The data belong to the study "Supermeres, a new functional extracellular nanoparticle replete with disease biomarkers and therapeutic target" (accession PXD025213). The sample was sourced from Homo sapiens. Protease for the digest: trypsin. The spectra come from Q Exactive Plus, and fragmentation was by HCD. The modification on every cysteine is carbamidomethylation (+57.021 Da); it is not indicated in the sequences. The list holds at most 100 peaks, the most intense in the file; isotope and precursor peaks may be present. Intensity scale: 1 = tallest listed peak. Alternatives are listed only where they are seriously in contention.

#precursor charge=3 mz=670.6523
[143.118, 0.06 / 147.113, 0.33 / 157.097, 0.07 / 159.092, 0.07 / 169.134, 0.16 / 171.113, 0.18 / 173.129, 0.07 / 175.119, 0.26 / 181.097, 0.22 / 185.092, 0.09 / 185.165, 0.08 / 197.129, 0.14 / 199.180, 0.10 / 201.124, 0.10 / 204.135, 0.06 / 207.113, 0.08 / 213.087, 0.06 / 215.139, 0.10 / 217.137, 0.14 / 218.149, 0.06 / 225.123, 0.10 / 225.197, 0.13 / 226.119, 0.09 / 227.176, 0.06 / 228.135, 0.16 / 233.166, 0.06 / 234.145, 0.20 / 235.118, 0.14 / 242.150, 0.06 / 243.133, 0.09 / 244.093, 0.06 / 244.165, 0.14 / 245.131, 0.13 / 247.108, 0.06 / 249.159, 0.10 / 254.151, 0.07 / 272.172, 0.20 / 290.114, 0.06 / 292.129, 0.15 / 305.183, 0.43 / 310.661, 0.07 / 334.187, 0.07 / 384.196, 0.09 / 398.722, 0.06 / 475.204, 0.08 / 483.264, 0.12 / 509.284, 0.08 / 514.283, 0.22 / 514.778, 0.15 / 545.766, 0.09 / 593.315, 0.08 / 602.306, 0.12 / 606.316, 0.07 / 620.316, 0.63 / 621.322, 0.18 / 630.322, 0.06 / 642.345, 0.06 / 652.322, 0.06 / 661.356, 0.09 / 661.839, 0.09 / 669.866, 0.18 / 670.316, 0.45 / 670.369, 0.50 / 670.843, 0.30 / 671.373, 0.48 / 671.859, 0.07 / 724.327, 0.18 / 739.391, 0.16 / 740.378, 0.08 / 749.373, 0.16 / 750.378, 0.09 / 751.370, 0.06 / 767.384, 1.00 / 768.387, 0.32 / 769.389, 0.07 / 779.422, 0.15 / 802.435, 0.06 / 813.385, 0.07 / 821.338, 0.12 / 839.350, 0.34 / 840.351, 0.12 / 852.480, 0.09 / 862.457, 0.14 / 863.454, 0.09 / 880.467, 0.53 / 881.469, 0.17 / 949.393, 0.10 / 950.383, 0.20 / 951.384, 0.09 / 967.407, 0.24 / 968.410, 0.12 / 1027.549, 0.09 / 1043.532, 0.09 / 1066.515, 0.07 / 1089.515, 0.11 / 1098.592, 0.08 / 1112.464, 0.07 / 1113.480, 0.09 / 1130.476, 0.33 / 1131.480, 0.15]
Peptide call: HPVTGQFLYQDSNW(+31.99)ASK (probable)
Molecular formula: C90H128N24O29; Calculated monoisotopic mass: 2008.9279 Da; Explained intensity: 53%; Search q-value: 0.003; From protein: Transferrin receptor protein 1 (TFRC, P02786); Protein positions: 515-531; Neutral mass: 2008.935 Da
Peaks accounted for: b(7) 767.384; b(6) 620.316; b(8) 880.467; y(3) 305.183; y(7) 839.350; y(1) 147.113; y(9) 1130.476; b(7) M+1 768.387; y(8) 967.407; y(2) 234.145; y(8)-NH3 950.383; b(6) M+1 621.322; y(6) 724.327; b(8) M+1 881.469; b(7)-H2O 749.373; a(7) 739.391; PV-CO internal 169.134; YQ internal 292.129; y(9) M+1 1131.480; b(2) 235.118; b(8)-H2O 862.457; PV internal 197.129; y(7) M+1 840.351; b(6)-H2O 602.306; y(8) M+1 968.410; y(7)-H2O 821.338; VT internal 201.124; y(8)-NH3 M+1 951.384; b(7)++ 384.196; b(9) 1043.532; b(8)-H2O M+1 863.454; b(7)-H2O M+1 750.378; y(8)-H2O++ 475.204; b(7) M+2 769.389; VT-CO internal 173.129; b(3) 334.187; b(6)++ 310.661; y(9)-H2O 1112.464; immonium W 159.092; PVTGQF internal 630.322; W(+31.99)A internal 290.114; QD internal 244.093